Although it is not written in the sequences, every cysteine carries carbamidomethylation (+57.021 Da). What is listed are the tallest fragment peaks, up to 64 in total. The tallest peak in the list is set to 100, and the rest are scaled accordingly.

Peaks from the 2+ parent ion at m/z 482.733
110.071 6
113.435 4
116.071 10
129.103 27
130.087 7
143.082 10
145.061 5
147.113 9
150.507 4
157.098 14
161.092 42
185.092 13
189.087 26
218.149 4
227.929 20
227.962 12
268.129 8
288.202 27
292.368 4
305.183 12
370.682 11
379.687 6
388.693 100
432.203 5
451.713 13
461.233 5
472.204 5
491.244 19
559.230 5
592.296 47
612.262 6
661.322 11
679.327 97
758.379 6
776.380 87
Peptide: TSPSTGESAK (confident)
Modifications: none | Calculated monoisotopic mass: 963.4509 Da | Matched intensity: 78% | Bond coverage: 7 of 9 | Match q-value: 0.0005 | Source protein: Microtubule-associated protein (Mapt, A0AAX6S2M4) | Protein positions: 273-282 | Neutral mass: 963.451 Da | Order taken from the database: T1-S2, G6-E7
Peak assignments: y1-H2O (129.103), y1-NH3 (130.087), y1 (147.113), internal SP-CO (157.098), a2 (161.092), internal SP (185.092), b2 (189.087), y2 (218.149), b3-H2O (268.129), y3 (305.183), y8-H2O^2+ (379.687), y8^2+ (388.693), internal PSTGE (472.204), y5 (491.244), y6 (592.296), y7-H2O (661.322), y7 (679.327), y8 (776.380)

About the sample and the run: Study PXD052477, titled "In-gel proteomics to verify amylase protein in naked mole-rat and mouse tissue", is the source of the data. Species in the dataset: Mus musculus and Heterocephalus glaber. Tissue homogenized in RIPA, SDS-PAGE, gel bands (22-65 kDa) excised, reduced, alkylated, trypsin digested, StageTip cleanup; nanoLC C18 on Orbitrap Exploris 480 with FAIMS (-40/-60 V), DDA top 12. Experimental condition: extract: in-gel tryptic digest. Peptides were produced with trypsin as the protease. Fragmentation by HCD; spectra measured on Orbitrap Exploris 480.